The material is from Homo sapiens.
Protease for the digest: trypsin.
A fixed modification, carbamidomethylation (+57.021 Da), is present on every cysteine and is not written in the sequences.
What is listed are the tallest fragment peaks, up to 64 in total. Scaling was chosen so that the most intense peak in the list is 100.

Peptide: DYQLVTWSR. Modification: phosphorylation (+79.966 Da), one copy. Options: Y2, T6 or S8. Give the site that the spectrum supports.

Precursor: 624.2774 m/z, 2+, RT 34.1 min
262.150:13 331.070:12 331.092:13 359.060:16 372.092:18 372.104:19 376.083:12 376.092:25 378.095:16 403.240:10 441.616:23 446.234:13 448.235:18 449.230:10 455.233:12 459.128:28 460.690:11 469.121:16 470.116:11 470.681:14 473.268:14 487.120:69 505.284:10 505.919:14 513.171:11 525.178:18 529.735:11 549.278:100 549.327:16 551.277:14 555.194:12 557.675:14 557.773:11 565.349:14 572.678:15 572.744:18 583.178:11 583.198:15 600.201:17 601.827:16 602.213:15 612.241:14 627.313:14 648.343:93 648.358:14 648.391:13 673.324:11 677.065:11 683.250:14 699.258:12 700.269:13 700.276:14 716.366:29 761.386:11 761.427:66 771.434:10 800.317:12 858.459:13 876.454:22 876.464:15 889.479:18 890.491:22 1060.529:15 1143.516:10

The modification resides on Y2; written in full, DY(ph)QLVTWSR. Evidence: b3 at 487.120, y4 at 549.278 and y5 at 648.343. Fits Y2. Does not fit T6. It is Y2, and not S8, that fits b3 at 487.120, y4 at 549.278 and y5 at 648.343.

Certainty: 99%
Assignments: y4 (549.28), y5 (648.34), b3 (487.12), y6 (761.43), a3 (459.13), y3 (448.24), internal-Y(ph)Q (372.09), y7 (889.48), b4 (600.20), b3-H2O (469.12), b2 (359.06), y2 (262.15), b6 (800.32), a2 (331.07), b4-NH3 (583.18)